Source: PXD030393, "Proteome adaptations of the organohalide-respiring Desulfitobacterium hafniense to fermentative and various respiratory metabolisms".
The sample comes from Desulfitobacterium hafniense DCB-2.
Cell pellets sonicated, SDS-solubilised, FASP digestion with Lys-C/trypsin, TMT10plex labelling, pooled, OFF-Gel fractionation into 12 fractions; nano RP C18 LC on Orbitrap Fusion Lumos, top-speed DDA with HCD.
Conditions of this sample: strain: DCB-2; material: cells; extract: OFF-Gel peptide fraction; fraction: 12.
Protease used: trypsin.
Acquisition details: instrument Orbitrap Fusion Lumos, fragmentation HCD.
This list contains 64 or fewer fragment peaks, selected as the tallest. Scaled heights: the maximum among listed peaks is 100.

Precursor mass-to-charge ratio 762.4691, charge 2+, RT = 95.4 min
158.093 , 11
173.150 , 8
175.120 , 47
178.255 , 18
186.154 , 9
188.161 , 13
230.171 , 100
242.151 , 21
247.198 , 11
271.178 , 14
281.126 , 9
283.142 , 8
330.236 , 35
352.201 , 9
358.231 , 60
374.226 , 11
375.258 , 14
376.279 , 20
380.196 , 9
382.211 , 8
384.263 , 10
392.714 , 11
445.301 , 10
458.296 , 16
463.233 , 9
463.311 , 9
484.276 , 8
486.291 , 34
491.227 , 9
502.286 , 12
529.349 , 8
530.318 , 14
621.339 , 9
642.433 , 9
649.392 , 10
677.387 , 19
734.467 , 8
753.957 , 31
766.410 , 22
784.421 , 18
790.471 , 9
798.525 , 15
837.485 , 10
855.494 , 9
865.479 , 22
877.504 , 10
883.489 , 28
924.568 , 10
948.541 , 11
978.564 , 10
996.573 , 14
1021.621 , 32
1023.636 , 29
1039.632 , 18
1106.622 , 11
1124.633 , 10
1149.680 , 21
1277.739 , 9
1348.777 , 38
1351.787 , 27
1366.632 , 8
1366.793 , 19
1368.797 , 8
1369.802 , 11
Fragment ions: {"376.28": "y1", "463.31": "y2", "734.47": "y5", "374.23": "b2", "530.32": "b4", "677.39": "b5", "790.47": "b6", "877.50": "b7", "948.54": "b8", "445.30": "a3", "649.39": "a5", "753.96": "precursor-NH3++", "230.17": "cleaved tag"}
Assignment: [TMT6plex]-GSVGFISAISK[TMT6plex] (90%)
Modifications: a TMT 6/10/11-plex tag on the N-terminus and a TMT 6/10/11-plex tag on K11 | Precursor mass error: +7.3 ppm | Intensity explained: 24% | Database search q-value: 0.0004 | Source protein: GTP 3',8-cyclase (moaA, B8FNT1)